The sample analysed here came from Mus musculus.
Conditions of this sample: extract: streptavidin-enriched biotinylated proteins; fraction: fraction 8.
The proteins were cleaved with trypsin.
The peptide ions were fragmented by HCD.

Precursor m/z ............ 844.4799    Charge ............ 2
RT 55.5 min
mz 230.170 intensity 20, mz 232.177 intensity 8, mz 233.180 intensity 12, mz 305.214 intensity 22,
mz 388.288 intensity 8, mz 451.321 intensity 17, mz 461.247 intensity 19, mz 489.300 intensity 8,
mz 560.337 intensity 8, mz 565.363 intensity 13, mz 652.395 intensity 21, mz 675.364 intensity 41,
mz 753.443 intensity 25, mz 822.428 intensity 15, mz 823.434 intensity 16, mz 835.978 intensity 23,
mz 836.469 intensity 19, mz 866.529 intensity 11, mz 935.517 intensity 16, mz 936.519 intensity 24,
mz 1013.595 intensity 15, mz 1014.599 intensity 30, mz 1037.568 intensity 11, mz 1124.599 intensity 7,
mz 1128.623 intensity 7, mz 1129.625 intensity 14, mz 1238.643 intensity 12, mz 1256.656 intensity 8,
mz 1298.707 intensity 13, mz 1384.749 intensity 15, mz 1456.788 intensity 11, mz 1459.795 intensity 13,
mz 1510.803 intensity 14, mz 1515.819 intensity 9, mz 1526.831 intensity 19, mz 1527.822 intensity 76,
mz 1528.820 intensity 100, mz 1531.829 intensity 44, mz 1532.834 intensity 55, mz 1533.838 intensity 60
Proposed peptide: (tmtpro)-PSADFLTSNK(tmtpro)
Conf.: 99%
PTMs: a TMTpro tag on the N-terminus and a TMTpro tag on K10; Error: +0.9 ppm; Explained intensity: 27%; Backbone bonds with an ion: 8 of 9; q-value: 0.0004; Protein match: Dedicator of cytokinesis protein 9 (Dock9, Q8BIK4); Protein positions: 955-964; Taxon: Mus musculus; Observed mass: 1686.945 Da
Marked peaks:
451.321	y1
565.363	y2
652.395	y3
753.443	y4
866.529	y5
1013.595	y6
1128.623	y7
489.300	b2
560.337	b3
675.364	b4
822.428	b5
935.517	b6
305.214	tag ion
823.434	b5 M+1